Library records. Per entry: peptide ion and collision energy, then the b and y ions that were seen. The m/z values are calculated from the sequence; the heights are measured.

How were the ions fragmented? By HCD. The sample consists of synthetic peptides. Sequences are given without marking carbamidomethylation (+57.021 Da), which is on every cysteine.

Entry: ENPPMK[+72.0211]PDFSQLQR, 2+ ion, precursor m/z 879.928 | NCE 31
[175.119 77] = y1
[244.093 170] = b2
[303.178 25] = y2
[341.146 16] = b3
[416.262 12] = y3
[438.198 16] = b4
[447.227 4] = y7^2
[491.221 3] = b8^2
[495.754 11] = y8^2
[544.320 5] = y4
[569.239 8] = b5
[595.812 31] = y9^2
[631.352 33] = y5
[661.332 13] = y10^2
[709.858 94] = y11^2
[758.385 999] = y12^2
[769.355 28] = b6
[778.421 119] = y6
[815.406 7] = y13^2
[893.448 25] = y7
[990.500 570] = y8
[1190.616 70] = y9
[1215.535 1] = b10
[1321.657 27] = y10
[1418.710 128] = y11
[1515.762 15] = y12

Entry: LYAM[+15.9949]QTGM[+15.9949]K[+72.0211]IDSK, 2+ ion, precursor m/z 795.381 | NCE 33
[147.113 255] = y1
[234.145 915] = y2
[277.155 999] = b2
[348.192 677] = b3
[349.172 991] = y3
[462.256 383] = y4
[495.227 102] = b4
[621.789 75] = y10^2
[662.372 387] = y5
[809.407 112] = y6
[866.429 639] = y7
[967.477 843] = y8
[1095.535 317] = y9
[1242.570 209] = y10
[1313.608 246] = y11

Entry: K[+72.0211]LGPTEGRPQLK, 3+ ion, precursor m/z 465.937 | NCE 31
[147.113 363] = y1
[260.197 55] = y2
[314.207 83] = b2
[349.719 53] = y6^2
[371.229 195] = b3
[388.255 9] = y3
[464.764 5] = y8^2
[485.308 26] = y4
[513.291 220] = y9^2
[541.801 999] = y10^2
[568.807 10] = b10^2
[598.343 271] = y11^2
[641.409 4] = y5
[698.372 65] = b6
[698.431 86] = y6
[827.473 105] = y7
[928.521 75] = y8
[1082.595 7] = y10

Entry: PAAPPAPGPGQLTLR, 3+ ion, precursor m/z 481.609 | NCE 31
[169.097 203] = b2
[175.119 999] = y1
[240.134 320] = b3
[288.203 259] = y2
[337.187 407] = b4
[389.251 265] = y3
[392.737 520] = y7^2
[434.240 146] = b5
[469.775 496] = y9^2
[502.335 258] = y4
[505.277 945] = b6
[630.393 327] = y5
[659.351 201] = b8
[687.415 376] = y6
[784.468 407] = y7
[813.425 9] = b10
[841.489 519] = y8
[938.542 271] = y9
[1009.579 44] = y10

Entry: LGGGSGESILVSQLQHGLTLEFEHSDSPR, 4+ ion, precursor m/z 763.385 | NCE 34
[171.113 400] = b2
[175.119 999] = y1
[228.134 143] = b3
[349.664 243] = y6^2
[359.204 508] = y3
[474.231 192] = y4
[561.263 412] = y5
[694.340 207] = y18^3
[698.322 481] = y6
[727.363 239] = y19^3
[812.889 413] = y14^2
[827.364 139] = y7
[933.461 327] = y16^2
[974.433 285] = y8
[1041.006 834] = y18^2
[1090.540 761] = y19^2
[1103.475 211] = y9
[1147.082 311] = y20^2
[1247.140 270] = y22^2
[1317.607 221] = y11
[1430.691 211] = y12
[1487.713 273] = y13

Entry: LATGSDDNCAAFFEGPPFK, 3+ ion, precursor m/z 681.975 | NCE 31
[147.113 755] = y1
[185.128 476] = b2
[286.176 27] = b3
[294.181 383] = y2
[343.198 342] = b4
[391.234 233] = y3
[430.230 237] = b5
[488.287 817] = y4
[520.266 16] = y9^2
[545.308 999] = y5
[660.284 185] = b7
[674.351 539] = y6
[774.326 72] = b8
[821.419 396] = y7
[851.364 33] = y15^2
[934.357 126] = b9
[968.488 533] = y8
[1039.525 280] = y9
[1076.431 92] = b11
[1110.562 457] = y10
[1223.500 34] = b12

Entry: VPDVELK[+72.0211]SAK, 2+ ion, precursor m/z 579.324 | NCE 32
[147.113 78] = y1
[197.128 90] = b2
[218.150 33] = y2
[305.182 137] = y3
[312.155 146] = b3
[411.224 21] = b4
[423.750 7] = y7^2
[505.298 90] = y4
[529.790 999] = y9^2
[540.266 17] = b5
[618.382 90] = y5
[653.350 9] = b6
[747.425 185] = y6
[846.493 167] = y7
[961.520 258] = y8
[1011.536 3] = b9
[1058.573 185] = y9

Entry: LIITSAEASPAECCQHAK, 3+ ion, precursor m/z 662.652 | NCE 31
[147.113 361] = y1
[218.150 197] = y2
[227.175 999] = b2
[340.259 140] = b3
[355.209 136] = y3
[441.307 53] = b4
[483.267 40] = y4
[550.734 392] = y9^2
[594.250 73] = y10^2
[599.376 16] = b6
[643.298 43] = y5
[694.290 235] = y12^2
[773.325 187] = y14^2
[799.456 43] = b8
[803.329 234] = y6
[823.849 185] = y15^2
[880.391 35] = y16^2
[932.371 116] = y7
[1003.408 8] = y8
[1100.461 864] = y9
[1187.493 191] = y10
[1258.530 89] = y11
[1387.573 104] = y12
[1458.610 16] = y13